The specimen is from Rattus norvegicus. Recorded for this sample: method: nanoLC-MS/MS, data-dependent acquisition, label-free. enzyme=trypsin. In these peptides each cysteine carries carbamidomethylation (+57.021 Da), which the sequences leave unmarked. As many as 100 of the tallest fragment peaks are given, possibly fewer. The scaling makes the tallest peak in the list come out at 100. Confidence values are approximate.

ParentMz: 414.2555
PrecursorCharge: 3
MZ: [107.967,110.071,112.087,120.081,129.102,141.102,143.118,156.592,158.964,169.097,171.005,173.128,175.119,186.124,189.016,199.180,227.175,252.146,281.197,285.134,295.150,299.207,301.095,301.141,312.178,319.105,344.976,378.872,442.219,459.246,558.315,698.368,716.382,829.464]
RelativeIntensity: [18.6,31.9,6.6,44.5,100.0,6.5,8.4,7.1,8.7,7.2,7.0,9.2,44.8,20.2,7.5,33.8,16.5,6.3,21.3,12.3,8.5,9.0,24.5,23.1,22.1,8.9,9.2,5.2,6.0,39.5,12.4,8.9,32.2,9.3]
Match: GKLLIGTVFHR (confidence 0.99)
Modified residues: none
Mass error: -0.4 ppm
Explained intensity: 63%
Cleavages seen: 8 of 10
Species: Rattus norvegicus
Precursor neutral mass: 1239.745 Da
Fragment ions: 175.12 (y1), 312.18 (y2), 156.59 (y2^2+), 459.25 (y3), 558.32 (y4), 716.38 (y6), 829.46 (y7), 186.12 (b2), 299.21 (b3), 295.15 (y2-NH3), 442.22 (y3-NH3), 698.37 (y6-H2O), 169.10 (b2-NH3), 281.20 (b3-H2O), 141.10 (b3-H2O^2+), 199.18 (int LL-CO), 227.18 (int LL), 285.13 (int FH), 110.07 (immonium H), 112.09 (immonium R-NH3), 120.08 (immonium F)